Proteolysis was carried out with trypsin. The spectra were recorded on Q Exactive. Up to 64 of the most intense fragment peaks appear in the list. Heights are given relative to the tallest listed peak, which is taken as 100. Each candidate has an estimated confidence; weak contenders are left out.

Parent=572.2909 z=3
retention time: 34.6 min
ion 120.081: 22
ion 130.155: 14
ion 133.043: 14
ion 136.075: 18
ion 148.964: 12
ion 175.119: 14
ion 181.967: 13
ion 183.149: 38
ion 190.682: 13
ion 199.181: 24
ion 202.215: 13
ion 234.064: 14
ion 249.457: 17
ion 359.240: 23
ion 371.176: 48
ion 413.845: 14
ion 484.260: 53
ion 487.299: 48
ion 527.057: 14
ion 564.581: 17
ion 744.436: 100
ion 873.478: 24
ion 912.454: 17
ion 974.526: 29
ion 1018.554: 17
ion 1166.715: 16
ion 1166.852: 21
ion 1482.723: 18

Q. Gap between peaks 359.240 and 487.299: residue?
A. Spacing 128.059 -> glutamine (Q), residue mass 128.059.

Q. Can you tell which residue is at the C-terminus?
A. Residue: arginine (R).

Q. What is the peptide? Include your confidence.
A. PIC(cam)LPC(cam)TEGSIQALR
Match confidence: 99%

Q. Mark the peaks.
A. 175.12 y1, 359.24 y3, 487.30 y4, 744.44 y7, 873.48 y8, 974.53 y9, 371.18 b3, 484.26 b4, 183.15 a2, 133.04 imm. C(cam)

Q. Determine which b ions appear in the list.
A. b3 and b4.

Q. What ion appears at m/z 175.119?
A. mz=175.119; ion=y1; description=the last residue (R), charge 1+